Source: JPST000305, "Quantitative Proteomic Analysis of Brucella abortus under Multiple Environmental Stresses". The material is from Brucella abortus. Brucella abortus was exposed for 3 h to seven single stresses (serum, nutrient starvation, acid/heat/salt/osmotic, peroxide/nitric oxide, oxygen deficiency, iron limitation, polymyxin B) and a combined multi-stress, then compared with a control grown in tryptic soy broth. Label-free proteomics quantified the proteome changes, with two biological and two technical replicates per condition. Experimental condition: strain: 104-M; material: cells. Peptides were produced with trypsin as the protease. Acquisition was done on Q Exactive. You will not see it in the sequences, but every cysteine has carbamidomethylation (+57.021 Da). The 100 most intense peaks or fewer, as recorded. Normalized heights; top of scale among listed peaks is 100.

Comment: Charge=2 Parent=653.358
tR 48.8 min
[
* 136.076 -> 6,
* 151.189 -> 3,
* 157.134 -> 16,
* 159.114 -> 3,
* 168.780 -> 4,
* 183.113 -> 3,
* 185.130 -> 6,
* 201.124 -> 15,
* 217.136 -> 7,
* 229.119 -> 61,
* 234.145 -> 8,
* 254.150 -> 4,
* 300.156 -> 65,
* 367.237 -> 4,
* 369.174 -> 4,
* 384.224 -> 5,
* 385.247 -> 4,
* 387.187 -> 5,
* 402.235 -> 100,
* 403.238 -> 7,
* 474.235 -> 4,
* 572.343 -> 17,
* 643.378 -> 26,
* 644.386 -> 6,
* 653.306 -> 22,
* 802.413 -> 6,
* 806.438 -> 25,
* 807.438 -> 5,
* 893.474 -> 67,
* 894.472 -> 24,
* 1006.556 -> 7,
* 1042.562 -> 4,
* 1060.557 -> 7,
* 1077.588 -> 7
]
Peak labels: 234.145 y2 +SK, 402.235 y4 +PA, 572.343 y6 +GL, 643.378 y7 +A, 806.438 y8 +Y, 893.474 y9 +S, 1006.556 y10 +I, 1077.588 y11 +A, 229.119 b2 +LD, 300.156 b3 +A, 384.224 y4-H2O, 201.124 a2, 157.134 internal AI-CO, 185.130 internal AI, 387.187 internal DAIS, 136.076 imm(Y), 403.238 y4 M+1, 644.386 y7 M+1, 807.438 y8 M+1, 894.472 y9 M+1
Match: LDAISYAGLPASK
Estimated confidence: 0.99
Not ruled out: none close
PTMs: none
Calculated mass: 1304.6976 Da
Matched intensity: 86%
Bond coverage: 8 of 12
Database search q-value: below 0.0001
Precursor neutral mass: 1304.701 Da
Order not shown by the fragments: L1-D2, G8-L9, P10-A11, S12-K13